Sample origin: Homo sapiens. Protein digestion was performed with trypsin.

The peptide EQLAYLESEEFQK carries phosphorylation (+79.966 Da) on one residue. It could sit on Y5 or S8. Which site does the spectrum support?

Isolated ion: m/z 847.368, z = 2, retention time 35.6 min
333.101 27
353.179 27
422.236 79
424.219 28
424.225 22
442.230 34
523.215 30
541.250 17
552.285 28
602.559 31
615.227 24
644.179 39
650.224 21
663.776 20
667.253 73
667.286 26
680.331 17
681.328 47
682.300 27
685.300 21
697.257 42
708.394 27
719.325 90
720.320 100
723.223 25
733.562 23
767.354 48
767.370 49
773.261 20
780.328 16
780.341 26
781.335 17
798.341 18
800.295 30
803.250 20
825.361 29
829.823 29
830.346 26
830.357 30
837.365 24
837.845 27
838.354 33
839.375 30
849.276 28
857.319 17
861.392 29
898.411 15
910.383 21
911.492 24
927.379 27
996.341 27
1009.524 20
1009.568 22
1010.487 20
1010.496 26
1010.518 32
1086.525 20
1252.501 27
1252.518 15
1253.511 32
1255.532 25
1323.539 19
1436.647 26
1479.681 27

The position is Y5, as in EQLAY(ph)LESEEFQK. Y5 accounts for y6 at 767.354, b6 at 798.341 and b7 at 927.379, which S8 cannot do.

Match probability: 90%
Ions assigned:
- 422.236: y3
- 680.331: y5
- 767.354: y6
- 1252.518: y9
- 1323.539: y10
- 1436.647: y11
- 442.230: b4
- 798.341: b6
- 927.379: b7
- 353.179: b3-18
- 424.219: b4-18
- 667.253: b5-18
- 780.328: b6-18
- 838.354: precursor-18^2+